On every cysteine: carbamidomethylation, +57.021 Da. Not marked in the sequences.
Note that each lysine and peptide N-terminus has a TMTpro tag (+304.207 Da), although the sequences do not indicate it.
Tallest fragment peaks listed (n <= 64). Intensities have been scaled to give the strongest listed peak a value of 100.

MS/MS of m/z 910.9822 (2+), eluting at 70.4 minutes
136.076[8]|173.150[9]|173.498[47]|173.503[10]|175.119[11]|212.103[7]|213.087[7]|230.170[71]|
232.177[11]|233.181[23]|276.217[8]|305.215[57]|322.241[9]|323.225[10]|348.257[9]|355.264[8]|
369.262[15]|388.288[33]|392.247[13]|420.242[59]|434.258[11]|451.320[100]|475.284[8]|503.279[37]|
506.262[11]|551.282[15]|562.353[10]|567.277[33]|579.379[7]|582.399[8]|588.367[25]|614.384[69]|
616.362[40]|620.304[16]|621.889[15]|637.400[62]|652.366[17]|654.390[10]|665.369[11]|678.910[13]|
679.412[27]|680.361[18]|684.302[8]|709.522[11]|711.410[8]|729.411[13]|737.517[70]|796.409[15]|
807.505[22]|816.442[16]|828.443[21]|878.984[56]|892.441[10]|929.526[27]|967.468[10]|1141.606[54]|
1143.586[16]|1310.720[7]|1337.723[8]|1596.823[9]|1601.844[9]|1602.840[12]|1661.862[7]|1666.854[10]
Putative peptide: DM(+15.99)IPDLSDYK (0.99)
Elemental formula: C68[13C]14H131N13[15N]4O26S | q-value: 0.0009 | From protein: Dynamin-like GTPase OPA1, mitochondrial (Opa1, Q2TA68) | Observed mass: 1819.950 Da | Order not shown by the fragments: P4-D5
Peak annotations:
136.076[8] immonium Y|173.150[9] none|173.498[47] none|173.503[10] none|175.119[11] none|212.103[7] none|213.087[7] none|230.170[71] none|
232.177[11] none|233.181[23] none|276.217[8] none|305.215[57] intact tag|322.241[9] none|323.225[10] none|348.257[9] none|355.264[8] none|
369.262[15] none|388.288[33] none|392.247[13] a1|420.242[59] b1|434.258[11] none|451.320[100] y1|475.284[8] none|503.279[37] b2-CH4SO|
506.262[11] none|551.282[15] none|562.353[10] none|567.277[33] b2|579.379[7] none|582.399[8] none|588.367[25] none|614.384[69] y2|
616.362[40] b3-CH4SO|620.304[16] none|621.889[15] none|637.400[62] none|652.366[17] a3|654.390[10] none|665.369[11] none|678.910[13] none|
679.412[27] none|680.361[18] b3|684.302[8] none|709.522[11] none|711.410[8] none|729.411[13] y3|737.517[70] none|796.409[15] none|
807.505[22] none|816.442[16] y4|828.443[21] b5-CH4SO|878.984[56] parent-CH4SO²⁺|892.441[10] b5|929.526[27] y5|967.468[10] none|1141.606[54] y7|
1143.586[16] b8-CH4SO|1310.720[7] none|1337.723[8] y9-CH4SO|1596.823[9] none|1601.844[9] none|1602.840[12] none|1661.862[7] none|1666.854[10] none

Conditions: The specimen is from Rattus norvegicus. For digestion, trypsin was used. The peptide ions were fragmented by HCD; the mass spectrometer was Orbitrap Fusion.